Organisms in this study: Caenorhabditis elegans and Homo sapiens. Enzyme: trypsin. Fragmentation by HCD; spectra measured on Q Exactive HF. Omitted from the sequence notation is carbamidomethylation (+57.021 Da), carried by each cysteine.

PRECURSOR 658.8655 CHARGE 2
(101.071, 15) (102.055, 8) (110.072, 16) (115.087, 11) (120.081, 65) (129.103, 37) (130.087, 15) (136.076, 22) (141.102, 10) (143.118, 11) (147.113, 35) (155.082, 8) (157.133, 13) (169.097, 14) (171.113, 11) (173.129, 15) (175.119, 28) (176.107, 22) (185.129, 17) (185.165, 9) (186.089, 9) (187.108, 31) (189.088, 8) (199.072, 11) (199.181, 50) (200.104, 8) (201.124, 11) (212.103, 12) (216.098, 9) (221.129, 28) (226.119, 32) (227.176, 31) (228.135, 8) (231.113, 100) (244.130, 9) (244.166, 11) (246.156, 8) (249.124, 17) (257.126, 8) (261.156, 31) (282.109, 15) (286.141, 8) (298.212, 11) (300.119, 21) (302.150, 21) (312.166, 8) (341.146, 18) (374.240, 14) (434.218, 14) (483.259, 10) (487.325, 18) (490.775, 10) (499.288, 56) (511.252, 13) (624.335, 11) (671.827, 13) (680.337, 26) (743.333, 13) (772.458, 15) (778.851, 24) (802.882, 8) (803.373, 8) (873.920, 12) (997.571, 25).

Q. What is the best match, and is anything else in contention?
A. FTAPQDGILLNK
Match confidence: 99%
Close rivals: n/a

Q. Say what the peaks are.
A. 101.071 Q immonium; 120.081 F immonium; 129.103 y1-H2O; 130.087 y1-NH3; 147.113 y1; 221.129 a2; 231.113 b2-H2O; 244.130 y2-NH3; 249.124 b2; 261.156 y2; 286.141 internal-DGI; 302.150 b3-H2O; 341.146 internal-PQD; 374.240 y3; 487.325 y4; 490.775 y9-NH3^2; 499.288 y9^2; 511.252 internal-PQDGI; 624.335 internal-PQDGIL; 772.458 y7; 997.571 y9

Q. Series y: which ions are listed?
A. y1, y2, y3, y4, y7 and y9.

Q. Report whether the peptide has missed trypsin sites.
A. None.